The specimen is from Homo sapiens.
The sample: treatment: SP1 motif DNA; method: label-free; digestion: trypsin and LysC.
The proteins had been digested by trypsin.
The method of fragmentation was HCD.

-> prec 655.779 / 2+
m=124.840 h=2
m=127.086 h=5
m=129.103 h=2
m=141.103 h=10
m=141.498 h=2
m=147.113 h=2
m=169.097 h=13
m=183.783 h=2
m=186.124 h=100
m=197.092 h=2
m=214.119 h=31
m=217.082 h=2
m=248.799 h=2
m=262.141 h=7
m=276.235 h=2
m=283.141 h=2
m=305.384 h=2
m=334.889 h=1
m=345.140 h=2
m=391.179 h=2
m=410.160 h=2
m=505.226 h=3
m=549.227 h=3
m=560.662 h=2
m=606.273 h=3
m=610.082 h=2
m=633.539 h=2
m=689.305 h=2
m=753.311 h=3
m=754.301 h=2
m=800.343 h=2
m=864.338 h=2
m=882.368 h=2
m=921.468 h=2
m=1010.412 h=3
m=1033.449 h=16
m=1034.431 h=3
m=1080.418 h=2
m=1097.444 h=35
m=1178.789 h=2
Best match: NVSEQM(+15.99)TNEDK [high]
Elemental formula: C50H83N15O24S
Monoisotopic mass: 1309.5456 Da
Protein match: RecQ-mediated genome instability protein 1 (RMI1, Q9H9A7)
Protein's organism: Homo sapiens
Stretches of unproven order: N1-V2, E4-Q5
Assigned peaks: 147.11: y1, 262.14: y2, 391.18: y3, 505.23: y4, 606.27: y5, 753.31: y6, 1010.41: y8, 1097.44: y9, 549.23: y9²⁺, 214.12: b2, 129.10: y1-H2O, 864.34: y7-NH3, 1033.45: y9-CH4SO, 1080.42: y9-NH3, 197.09: b2-NH3, 283.14: b3-H2O, 186.12: a2, 217.08: int(SE), 345.14: int(SEQ)